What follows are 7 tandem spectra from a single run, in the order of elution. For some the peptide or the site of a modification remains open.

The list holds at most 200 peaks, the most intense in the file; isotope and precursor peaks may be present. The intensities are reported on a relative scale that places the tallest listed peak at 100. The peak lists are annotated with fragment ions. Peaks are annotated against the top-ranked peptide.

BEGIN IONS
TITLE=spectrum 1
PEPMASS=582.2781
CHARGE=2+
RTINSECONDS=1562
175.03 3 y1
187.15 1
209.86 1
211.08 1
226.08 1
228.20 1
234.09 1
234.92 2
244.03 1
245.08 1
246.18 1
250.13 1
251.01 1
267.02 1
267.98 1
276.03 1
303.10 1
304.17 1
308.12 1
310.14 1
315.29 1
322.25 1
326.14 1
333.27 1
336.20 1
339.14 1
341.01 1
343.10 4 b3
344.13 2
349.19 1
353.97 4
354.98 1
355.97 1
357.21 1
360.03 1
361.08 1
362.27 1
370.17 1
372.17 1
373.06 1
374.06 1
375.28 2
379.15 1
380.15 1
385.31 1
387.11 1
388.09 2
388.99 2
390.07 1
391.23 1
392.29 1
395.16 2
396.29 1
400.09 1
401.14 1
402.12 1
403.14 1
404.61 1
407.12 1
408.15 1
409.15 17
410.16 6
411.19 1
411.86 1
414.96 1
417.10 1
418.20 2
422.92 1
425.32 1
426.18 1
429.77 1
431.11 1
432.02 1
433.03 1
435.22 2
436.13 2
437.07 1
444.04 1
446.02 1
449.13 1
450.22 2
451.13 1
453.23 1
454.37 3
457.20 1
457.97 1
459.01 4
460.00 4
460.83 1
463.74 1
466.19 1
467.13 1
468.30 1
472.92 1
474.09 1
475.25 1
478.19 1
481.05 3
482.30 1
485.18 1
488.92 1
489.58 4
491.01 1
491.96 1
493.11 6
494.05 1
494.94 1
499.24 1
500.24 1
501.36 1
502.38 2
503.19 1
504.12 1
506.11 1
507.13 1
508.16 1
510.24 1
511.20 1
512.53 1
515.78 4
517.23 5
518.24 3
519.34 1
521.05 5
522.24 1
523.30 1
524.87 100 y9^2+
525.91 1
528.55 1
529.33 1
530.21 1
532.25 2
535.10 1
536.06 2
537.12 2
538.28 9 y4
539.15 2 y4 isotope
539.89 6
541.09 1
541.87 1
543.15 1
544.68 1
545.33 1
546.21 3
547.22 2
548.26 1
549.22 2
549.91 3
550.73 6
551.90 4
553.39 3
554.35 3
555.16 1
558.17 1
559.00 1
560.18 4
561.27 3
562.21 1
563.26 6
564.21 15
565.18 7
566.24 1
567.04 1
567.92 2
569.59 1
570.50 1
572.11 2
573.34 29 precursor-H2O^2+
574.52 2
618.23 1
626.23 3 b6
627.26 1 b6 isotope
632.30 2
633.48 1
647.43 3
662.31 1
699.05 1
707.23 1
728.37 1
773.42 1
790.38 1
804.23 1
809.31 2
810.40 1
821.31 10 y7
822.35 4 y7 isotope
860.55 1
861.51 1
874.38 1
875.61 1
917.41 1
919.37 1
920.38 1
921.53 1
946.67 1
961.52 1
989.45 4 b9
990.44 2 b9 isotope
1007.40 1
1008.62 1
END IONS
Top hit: DARPGEFSER - tentative
Measured neutral mass: 1162.542 Da

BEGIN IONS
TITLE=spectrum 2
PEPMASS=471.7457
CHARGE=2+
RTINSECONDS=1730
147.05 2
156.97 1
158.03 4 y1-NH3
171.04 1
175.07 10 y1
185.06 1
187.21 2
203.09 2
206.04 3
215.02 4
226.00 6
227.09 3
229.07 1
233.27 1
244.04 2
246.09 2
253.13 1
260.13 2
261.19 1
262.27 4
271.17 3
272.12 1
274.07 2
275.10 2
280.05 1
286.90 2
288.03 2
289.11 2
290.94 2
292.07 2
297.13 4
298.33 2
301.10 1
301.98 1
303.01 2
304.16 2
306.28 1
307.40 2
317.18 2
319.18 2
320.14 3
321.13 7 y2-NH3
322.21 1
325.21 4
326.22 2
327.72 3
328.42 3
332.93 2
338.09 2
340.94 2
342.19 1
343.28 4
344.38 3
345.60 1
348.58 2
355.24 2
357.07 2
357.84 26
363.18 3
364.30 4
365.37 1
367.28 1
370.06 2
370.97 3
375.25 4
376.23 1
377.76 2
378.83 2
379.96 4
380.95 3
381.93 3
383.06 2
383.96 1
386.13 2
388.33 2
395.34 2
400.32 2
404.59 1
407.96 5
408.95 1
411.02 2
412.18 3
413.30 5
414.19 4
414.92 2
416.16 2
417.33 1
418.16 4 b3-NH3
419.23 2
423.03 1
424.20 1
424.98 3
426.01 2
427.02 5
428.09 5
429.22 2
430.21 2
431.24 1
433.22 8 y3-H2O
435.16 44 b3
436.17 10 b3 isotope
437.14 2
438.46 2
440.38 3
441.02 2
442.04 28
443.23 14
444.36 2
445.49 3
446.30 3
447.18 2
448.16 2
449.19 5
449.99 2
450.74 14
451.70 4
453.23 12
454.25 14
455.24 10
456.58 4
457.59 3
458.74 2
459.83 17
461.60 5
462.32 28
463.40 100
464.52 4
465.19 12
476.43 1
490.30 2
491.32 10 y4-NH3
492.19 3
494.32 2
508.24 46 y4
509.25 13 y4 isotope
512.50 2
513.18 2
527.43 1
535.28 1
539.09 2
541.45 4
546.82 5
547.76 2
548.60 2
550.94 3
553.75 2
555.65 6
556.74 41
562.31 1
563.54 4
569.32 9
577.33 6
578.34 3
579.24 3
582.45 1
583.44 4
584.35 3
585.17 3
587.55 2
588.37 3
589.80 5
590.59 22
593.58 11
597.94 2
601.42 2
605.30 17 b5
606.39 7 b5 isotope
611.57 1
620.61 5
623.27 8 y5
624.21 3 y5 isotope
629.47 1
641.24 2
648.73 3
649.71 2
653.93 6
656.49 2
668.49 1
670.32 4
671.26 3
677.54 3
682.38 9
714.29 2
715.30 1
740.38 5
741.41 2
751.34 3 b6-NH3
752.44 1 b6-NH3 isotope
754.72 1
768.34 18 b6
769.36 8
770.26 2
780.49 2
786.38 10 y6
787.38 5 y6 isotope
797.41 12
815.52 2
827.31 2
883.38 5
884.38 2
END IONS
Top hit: RYDGLYR - fairly confident
Mods: none | Error: +5.2 ppm | Measured neutral mass: 941.477 Da

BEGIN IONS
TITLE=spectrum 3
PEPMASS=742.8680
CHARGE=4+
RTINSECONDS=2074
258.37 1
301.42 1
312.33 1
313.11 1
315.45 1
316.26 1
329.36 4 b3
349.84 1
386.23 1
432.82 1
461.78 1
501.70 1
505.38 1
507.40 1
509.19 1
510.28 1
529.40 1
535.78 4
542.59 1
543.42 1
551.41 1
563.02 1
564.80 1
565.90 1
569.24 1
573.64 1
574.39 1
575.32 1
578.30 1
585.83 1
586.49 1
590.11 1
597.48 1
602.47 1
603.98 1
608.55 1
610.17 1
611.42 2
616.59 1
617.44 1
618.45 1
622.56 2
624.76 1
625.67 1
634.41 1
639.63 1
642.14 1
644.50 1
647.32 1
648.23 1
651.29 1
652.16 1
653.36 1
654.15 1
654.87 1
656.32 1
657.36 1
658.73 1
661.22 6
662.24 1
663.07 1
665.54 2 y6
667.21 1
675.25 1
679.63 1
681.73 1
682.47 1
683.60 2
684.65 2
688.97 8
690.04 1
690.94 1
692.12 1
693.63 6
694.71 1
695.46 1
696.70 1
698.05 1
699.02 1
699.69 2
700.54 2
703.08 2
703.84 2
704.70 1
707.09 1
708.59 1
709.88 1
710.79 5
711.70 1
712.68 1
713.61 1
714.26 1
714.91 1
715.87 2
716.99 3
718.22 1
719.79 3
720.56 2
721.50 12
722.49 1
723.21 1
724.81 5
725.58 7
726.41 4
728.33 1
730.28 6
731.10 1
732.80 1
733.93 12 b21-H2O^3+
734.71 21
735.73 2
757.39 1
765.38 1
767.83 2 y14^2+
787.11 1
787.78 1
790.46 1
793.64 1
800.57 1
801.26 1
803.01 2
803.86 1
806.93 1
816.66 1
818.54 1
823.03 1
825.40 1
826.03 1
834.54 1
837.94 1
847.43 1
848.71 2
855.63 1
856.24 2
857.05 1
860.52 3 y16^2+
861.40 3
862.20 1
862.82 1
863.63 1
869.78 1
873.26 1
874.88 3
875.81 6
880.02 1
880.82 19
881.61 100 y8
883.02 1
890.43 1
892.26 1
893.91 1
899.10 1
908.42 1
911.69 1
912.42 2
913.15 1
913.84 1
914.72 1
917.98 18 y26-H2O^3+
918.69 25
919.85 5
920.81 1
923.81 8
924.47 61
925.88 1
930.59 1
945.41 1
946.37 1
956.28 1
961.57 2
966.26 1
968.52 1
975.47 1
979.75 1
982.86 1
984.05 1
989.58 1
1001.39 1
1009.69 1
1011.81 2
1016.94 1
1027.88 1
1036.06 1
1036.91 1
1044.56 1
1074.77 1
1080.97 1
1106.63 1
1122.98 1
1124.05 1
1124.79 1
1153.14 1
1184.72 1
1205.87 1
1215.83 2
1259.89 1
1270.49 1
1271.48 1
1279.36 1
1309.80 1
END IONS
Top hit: AQEPANLSHSTIDAEAKPVKESESVHHG - fairly confident
Mods: none | Error: +3.6 ppm | Measured neutral mass: 2967.443 Da

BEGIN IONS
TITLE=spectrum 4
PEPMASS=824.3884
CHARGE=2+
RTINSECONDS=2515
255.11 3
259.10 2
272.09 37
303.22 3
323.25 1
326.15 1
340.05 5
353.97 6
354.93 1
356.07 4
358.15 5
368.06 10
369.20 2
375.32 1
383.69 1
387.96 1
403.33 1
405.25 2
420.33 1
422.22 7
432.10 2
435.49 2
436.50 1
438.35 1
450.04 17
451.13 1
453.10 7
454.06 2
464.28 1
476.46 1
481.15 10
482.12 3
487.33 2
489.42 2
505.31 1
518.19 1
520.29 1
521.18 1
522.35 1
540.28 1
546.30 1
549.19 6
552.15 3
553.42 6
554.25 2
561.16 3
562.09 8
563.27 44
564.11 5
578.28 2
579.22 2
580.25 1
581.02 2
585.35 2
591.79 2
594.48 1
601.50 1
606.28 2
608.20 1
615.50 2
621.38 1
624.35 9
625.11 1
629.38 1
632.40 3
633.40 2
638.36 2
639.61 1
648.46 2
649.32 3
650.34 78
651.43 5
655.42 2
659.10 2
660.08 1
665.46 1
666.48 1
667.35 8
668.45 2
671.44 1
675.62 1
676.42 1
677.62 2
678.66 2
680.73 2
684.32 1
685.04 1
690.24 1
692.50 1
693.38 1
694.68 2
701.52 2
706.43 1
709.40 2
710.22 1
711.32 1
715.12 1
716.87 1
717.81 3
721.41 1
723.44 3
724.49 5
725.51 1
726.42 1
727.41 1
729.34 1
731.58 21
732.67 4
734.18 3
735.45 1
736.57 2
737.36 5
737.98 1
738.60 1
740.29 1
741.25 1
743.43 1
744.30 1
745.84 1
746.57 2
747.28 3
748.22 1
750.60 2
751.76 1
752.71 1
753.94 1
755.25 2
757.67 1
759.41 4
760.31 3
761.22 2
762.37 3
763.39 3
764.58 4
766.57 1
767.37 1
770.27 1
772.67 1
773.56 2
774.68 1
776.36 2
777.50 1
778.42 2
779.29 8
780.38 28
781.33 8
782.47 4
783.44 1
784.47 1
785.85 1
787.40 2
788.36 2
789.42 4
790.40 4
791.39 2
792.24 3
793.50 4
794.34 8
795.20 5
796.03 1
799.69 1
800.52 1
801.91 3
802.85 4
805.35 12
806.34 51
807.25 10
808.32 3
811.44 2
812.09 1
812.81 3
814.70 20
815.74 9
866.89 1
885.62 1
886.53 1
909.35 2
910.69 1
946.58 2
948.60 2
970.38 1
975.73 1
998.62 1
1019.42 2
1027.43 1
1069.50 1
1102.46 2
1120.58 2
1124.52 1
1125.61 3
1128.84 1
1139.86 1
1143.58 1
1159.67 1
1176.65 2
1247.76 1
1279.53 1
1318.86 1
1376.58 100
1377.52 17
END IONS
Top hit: none found
Measured neutral mass: 1646.762 Da

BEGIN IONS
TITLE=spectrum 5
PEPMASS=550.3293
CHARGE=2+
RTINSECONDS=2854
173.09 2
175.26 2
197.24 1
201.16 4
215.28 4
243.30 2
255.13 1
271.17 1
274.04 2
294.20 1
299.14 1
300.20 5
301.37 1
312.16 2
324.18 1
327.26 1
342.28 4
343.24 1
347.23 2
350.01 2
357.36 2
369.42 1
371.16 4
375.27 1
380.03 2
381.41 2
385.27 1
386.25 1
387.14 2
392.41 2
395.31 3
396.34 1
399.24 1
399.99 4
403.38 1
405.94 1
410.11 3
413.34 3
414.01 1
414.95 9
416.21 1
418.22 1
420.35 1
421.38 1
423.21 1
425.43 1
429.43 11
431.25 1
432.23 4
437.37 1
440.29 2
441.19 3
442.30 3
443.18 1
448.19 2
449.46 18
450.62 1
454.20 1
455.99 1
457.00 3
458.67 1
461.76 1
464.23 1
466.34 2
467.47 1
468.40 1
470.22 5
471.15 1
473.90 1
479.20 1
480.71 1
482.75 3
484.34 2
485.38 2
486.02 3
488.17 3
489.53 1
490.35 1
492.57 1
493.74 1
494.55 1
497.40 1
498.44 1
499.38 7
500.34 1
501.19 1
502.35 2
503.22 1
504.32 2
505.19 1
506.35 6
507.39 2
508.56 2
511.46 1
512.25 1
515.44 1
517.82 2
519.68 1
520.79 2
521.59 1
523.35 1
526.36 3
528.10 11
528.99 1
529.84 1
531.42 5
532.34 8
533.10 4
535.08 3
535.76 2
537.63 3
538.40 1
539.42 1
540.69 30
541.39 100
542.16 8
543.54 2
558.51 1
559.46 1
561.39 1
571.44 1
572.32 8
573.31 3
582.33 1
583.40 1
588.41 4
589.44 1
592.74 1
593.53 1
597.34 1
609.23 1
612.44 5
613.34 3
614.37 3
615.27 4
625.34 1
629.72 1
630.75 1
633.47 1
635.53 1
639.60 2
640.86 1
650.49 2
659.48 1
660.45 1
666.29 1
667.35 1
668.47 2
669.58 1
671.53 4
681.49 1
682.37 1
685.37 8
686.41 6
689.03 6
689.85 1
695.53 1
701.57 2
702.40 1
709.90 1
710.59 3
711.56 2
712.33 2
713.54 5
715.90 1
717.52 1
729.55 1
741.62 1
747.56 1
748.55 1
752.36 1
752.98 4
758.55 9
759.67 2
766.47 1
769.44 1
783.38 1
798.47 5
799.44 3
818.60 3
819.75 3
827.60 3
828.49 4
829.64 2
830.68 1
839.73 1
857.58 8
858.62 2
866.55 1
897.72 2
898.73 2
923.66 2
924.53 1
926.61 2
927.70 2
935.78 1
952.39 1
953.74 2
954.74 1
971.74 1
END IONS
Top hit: no peptide assigned
Measured neutral mass: 1098.644 Da

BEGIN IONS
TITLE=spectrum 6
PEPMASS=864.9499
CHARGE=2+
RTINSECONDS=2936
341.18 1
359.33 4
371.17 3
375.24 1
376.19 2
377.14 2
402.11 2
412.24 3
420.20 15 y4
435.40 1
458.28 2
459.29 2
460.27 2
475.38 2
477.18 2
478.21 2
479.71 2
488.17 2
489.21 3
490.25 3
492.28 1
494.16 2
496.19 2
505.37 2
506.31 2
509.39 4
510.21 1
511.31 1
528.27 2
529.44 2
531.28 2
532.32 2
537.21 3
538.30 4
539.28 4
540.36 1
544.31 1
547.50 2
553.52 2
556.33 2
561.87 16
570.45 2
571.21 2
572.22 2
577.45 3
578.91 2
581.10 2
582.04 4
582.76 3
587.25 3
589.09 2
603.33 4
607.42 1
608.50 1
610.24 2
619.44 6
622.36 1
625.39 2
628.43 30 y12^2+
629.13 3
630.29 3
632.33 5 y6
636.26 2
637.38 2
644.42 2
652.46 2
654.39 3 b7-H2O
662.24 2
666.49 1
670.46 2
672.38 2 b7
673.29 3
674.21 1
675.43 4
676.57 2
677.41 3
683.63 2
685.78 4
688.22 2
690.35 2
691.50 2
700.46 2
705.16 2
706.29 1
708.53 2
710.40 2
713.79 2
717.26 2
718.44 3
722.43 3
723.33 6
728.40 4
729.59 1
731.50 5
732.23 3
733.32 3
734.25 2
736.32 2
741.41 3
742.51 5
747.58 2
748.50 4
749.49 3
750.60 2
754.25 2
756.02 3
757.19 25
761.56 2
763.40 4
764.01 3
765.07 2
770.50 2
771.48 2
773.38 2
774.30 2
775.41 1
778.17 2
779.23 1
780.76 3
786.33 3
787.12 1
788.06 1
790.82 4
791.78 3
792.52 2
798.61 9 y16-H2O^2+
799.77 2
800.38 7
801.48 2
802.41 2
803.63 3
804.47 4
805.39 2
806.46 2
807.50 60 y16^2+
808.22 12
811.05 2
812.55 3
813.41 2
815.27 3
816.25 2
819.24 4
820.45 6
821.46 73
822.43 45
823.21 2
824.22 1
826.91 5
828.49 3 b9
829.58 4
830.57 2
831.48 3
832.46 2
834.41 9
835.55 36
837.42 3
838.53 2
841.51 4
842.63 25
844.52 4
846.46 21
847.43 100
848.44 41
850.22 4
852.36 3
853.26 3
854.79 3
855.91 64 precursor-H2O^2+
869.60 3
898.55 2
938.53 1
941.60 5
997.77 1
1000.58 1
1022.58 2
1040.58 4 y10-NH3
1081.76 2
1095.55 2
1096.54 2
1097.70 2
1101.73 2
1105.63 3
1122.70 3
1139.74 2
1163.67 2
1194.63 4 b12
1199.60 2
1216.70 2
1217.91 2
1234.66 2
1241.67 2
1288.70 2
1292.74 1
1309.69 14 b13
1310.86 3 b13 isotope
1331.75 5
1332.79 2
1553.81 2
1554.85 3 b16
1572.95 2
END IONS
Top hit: DSGVDVVVGLRPDSASR - fairly confident
Mods: none | Error: +2.9 ppm | Measured neutral mass: 1727.885 Da

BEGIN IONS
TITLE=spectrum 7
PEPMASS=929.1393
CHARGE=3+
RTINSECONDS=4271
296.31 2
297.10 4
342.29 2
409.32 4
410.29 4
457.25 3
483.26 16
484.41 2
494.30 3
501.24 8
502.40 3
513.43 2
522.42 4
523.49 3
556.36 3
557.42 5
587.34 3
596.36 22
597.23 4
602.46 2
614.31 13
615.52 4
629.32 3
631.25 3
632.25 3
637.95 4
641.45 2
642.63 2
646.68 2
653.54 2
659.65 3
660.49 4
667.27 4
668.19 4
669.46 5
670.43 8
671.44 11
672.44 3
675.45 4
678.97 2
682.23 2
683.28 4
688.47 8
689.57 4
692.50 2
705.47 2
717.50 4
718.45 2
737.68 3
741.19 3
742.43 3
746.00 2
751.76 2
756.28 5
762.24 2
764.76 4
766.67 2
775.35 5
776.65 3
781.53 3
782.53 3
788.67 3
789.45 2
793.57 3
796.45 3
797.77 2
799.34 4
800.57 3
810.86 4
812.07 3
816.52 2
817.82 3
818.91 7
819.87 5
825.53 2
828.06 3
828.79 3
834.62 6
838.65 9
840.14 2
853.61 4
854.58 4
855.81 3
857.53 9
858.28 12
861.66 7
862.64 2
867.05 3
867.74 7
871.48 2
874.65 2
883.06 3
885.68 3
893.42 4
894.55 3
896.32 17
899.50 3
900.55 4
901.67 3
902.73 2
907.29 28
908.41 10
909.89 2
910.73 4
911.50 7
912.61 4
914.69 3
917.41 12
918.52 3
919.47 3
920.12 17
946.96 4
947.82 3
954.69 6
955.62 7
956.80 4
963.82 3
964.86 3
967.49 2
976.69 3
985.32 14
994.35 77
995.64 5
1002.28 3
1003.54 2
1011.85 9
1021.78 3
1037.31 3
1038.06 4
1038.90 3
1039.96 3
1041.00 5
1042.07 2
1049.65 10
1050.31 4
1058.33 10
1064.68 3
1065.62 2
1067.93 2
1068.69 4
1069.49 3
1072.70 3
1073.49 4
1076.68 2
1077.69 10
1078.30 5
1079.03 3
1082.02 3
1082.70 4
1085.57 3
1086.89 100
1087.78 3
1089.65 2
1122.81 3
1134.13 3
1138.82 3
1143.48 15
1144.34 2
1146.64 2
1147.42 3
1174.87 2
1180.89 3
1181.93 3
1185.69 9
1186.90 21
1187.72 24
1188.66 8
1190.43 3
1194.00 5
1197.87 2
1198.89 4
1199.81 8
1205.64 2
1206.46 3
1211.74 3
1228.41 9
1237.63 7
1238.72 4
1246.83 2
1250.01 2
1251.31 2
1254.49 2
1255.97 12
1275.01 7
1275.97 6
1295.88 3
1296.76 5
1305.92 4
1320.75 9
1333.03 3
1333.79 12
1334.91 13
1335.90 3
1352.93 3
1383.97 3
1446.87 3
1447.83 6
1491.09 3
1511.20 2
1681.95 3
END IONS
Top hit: no reliable match
Measured neutral mass: 2784.396 Da

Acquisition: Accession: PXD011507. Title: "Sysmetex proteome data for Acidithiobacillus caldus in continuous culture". Derived from Acidithiobacillus caldus. The sample: strain: DSM 8584; genome: GCF_000175575.2; setting: axenic continuous culture, 38 °C; medium: Mackintosh basal salt medium with 5 mM potassium tetrathionate, pH 2.0. Proteolysis was carried out with trypsin. Which instrument and fragmentation? LTQ Orbitrap Elite and CID. Low-resolution MS/MS; allow 0.5 m/z on fragment masses.